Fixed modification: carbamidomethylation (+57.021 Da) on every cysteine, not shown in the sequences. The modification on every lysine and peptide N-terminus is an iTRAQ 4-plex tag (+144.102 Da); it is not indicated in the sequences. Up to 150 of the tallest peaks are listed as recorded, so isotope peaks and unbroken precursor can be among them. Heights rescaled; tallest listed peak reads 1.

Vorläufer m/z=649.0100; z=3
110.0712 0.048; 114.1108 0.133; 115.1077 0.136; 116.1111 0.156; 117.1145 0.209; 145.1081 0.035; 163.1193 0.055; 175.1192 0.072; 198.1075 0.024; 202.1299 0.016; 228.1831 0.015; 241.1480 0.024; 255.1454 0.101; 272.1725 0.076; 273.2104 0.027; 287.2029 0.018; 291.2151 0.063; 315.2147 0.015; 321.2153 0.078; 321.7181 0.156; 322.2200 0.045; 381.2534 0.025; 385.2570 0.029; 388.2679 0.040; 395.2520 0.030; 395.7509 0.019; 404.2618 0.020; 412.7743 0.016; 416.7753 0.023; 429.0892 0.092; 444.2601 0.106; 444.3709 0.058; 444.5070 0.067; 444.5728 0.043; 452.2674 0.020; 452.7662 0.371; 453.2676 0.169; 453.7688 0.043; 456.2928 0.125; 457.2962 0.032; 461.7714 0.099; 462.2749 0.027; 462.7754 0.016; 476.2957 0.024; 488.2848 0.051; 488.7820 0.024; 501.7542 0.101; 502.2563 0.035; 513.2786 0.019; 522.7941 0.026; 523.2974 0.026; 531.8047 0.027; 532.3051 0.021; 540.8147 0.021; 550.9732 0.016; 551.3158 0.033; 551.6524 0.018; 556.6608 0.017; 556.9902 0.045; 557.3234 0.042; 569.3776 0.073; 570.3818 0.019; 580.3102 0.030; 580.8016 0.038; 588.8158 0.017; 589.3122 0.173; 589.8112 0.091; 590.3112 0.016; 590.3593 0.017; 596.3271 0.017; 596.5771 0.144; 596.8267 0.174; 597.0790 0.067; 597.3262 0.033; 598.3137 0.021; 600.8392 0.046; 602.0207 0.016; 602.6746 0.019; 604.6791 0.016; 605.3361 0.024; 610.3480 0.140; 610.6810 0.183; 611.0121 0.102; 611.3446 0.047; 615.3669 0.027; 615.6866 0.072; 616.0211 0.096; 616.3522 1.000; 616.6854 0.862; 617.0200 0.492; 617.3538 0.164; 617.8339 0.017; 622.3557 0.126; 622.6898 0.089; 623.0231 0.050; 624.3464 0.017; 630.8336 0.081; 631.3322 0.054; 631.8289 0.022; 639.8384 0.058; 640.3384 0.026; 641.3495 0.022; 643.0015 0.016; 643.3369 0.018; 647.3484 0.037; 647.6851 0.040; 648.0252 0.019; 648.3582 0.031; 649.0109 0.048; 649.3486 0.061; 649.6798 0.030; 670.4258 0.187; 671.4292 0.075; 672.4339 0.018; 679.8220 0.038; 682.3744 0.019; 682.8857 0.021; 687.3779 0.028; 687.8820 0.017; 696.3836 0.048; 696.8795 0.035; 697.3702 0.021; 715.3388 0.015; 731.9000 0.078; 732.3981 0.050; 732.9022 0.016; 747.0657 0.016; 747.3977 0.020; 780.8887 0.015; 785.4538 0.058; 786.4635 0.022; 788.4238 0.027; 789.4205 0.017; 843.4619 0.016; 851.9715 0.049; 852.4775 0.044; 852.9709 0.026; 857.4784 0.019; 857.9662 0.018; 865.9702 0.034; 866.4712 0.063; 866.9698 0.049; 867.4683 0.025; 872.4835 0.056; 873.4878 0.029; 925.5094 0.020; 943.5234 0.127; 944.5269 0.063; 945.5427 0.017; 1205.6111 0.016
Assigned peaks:
mz,ion
175.12,y1
272.17,y2
385.26,y3
456.29,y4
569.38,y5
670.43,y6
785.45,y7
872.48,y8
943.52,y9
1205.61,y11
501.75,b5++
780.89,b11++
255.15,y2-NH3
925.51,y9-H2O
321.72,b3-H3PO4++
395.25,b4-H3PO4++
452.77,b5-H3PO4++
488.28,b6-H3PO4++
531.80,b7-H3PO4++
589.31,b8-H3PO4++
639.84,b9-H3PO4++
679.82,b9-H2O++
696.38,b10-H3PO4++
731.90,b11-H3PO4++
616.35,parent-H3PO4+++
643.00,parent-H2O+++
649.01,parent+++
145.11,cleaved tag
114.11,reporter
115.11,reporter
116.11,reporter
117.11,reporter
322.22,b3-H3PO4++ iso1
395.75,b4-H3PO4++ iso1
453.27,b5-H3PO4++ iso1
453.77,b5-H3PO4++ iso2
457.30,y4 iso1
488.78,b6-H3PO4++ iso1
502.26,b5++ iso1
532.31,b7-H3PO4++ iso1
570.38,y5 iso1
589.81,b8-H3PO4++ iso1
590.31,b8-H3PO4++ iso2
616.69,parent-H3PO4+++ iso1
617.02,parent-H3PO4+++ iso2
617.35,parent-H3PO4+++ iso3
640.34,b9-H3PO4++ iso1
643.34,parent-H2O+++ iso1
649.35,parent+++ iso1
649.68,parent+++ iso2
671.43,y6 iso1
672.43,y6 iso2
696.88,b10-H3PO4++ iso1
697.37,b10-H3PO4++ iso2
732.40,b11-H3PO4++ iso1
732.90,b11-H3PO4++ iso2
786.46,y7 iso1
873.49,y8 iso1
944.53,y9 iso1
945.54,y9 iso2
ID: RKS[Phospho]FDASDTLALPR
Certainty: 0.99
Chemical formula: C76[13C]6H138N23[15N]2O27P
Bond coverage: 10 of 13
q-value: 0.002
Source protein: Migration and invasion-inhibitory protein (MIIP, Q5JXC2)
Location: 301-314
Measured neutral mass: 1944.008 Da

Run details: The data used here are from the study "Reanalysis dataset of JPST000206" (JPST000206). The sample was sourced from Homo sapiens. Conditions of this sample: strain: HCT116; material: cells; extract: IMAC phosphopeptide enrichment; itraq mix: metastatic clone (116, 117) and non-metastatic parent clone (114, 115). The digesting enzyme was trypsin. Acquisition was done on LTQ Orbitrap Velos.